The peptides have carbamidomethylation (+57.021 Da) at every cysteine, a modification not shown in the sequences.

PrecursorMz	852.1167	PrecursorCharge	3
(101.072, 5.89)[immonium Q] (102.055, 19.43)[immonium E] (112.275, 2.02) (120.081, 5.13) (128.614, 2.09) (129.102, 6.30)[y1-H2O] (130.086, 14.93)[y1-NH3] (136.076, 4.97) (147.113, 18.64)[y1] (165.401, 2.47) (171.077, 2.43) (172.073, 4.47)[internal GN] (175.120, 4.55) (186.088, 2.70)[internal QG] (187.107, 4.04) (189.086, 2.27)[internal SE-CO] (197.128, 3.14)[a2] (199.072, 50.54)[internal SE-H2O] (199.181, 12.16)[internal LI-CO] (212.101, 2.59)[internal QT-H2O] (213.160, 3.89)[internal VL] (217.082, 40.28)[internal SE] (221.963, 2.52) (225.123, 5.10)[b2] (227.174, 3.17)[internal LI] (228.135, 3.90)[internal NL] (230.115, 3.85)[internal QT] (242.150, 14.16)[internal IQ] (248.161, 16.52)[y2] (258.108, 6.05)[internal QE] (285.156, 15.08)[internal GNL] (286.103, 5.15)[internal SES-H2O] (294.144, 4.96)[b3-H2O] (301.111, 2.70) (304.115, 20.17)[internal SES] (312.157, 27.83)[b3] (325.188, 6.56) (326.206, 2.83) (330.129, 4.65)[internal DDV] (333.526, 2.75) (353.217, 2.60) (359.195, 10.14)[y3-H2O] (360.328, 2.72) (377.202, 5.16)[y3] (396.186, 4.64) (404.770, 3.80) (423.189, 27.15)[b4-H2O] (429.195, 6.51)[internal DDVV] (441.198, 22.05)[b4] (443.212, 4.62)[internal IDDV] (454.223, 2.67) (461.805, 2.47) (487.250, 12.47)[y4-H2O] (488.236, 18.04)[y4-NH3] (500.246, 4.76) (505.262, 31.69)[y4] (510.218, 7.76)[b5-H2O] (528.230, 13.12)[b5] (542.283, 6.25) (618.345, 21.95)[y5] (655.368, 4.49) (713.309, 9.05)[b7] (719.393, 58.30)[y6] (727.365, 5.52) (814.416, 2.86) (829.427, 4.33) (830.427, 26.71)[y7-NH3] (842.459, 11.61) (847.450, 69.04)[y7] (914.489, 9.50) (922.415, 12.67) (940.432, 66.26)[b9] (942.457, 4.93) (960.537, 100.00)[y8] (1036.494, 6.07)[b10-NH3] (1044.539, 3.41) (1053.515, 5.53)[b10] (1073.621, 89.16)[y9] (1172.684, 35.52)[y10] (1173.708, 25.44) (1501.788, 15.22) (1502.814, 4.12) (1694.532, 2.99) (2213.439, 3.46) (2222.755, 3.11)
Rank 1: (-17.03)-QLSESQGNLIDDVVLIQTLQETK
Confidence: firm, 99%
Theoretical neutral mass: 2553.3174 Da; Matched intensity: 84%; Backbone bonds with an ion: 17 of 22; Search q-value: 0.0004; Observed mass: 2553.328 Da; Residues the ladder does not order: Q1-L2, Q6-G7, N8-L9, D11-V13

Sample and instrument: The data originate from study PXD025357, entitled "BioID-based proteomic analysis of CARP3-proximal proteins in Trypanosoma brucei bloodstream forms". The origin of the sample is Trypanosoma brucei. Experimental condition: material: cells; time: bloodstream form. Peptides were produced with trypsin as the protease. Instrument | Q Exactive. The peak lists were processed by MaxQuant, which moves fragments of known charge to their 1+ m/z.